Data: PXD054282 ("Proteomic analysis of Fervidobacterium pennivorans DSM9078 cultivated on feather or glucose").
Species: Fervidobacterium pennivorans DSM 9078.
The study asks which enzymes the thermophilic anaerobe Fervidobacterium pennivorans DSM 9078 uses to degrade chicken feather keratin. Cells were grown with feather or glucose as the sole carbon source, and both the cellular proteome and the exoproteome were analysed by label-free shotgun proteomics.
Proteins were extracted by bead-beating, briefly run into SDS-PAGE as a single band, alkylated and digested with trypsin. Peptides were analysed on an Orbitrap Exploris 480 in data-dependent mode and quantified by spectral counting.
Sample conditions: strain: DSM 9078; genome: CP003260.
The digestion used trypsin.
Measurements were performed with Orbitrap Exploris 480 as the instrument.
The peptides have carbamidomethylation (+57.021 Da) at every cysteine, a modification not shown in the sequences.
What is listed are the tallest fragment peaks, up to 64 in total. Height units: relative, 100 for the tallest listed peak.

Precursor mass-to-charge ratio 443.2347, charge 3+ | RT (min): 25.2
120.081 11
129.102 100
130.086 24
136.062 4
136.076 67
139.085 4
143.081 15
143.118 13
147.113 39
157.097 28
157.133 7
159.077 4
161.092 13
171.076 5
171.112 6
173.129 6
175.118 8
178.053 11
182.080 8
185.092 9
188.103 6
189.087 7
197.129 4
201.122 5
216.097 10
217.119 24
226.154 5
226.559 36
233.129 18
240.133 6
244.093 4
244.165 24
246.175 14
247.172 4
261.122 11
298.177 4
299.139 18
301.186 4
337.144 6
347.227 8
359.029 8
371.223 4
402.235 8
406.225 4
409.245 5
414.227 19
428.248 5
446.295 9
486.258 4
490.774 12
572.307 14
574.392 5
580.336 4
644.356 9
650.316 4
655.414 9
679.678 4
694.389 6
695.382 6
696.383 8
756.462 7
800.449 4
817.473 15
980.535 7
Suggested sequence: SPYYNEKVTVK (confident, 99%)
Theoretical neutral mass: 1326.6820 Da
Precursor mass error: +0.2 ppm
Matched intensity: 45%
Backbone bonds with an ion: 7 of 10
Protein match: ABC-type dipeptide transport system, periplasmic component (Ferpe_1837, H9UEE5)
Stretches of unproven order: S1-P2, N5-E6, T9-V10
Annotation: 129.102 = y1-18, 130.086 = y1-17, 136.076 = immonium Y, 147.113 = y1, 157.097 = a2, 185.092 = b2, 347.227 = y3, 409.245 = y7^2, 446.295 = y4, 490.774 = y8^2, 572.307 = y9^2, 574.392 = y5, 800.449 = y7-17, 817.473 = y7, 980.535 = y8